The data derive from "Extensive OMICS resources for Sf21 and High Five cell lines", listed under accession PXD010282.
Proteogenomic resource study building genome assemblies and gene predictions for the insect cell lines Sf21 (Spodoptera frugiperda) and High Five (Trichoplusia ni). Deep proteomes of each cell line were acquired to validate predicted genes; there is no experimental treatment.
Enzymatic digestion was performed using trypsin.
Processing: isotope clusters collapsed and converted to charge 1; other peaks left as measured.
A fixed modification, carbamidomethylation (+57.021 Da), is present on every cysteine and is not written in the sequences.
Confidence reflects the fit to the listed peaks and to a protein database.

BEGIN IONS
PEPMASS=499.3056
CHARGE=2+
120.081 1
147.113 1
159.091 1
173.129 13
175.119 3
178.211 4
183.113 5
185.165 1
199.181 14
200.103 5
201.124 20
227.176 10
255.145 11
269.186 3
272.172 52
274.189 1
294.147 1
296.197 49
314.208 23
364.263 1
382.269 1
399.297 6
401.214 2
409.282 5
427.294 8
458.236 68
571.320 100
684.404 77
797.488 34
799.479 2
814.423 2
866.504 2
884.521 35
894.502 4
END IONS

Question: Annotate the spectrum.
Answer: a2 173.129, y1 175.119, b2-H2O 183.113, internal-LL-CO 199.181, b2 201.124, internal-LL 227.176, y2-NH3 255.145, y2 272.172, b3-H2O 296.197, b3 314.208, a4 399.297, y3 401.214, b4-H2O 409.282, b4 427.294, y4 458.236, y5 571.320, y6 684.404, y7 797.488, y8-H2O 866.504, y8 884.521

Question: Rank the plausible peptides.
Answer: LSLLLGEPR (confident)

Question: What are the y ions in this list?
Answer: y1, y2, y3, y4, y5, y6, y7 and y8.

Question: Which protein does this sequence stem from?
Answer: Protein transport protein sec16 (LOC118262578, A0A9R0EXU5, Spodoptera frugiperda), residues 1595 to 1603; the same sequence is also encoded elsewhere (other genes: 1).

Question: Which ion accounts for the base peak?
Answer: m/z 571.320: y5, the last 5 residues (LGEPR), charge 1+.

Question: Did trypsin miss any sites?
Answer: Missed cleavages: none.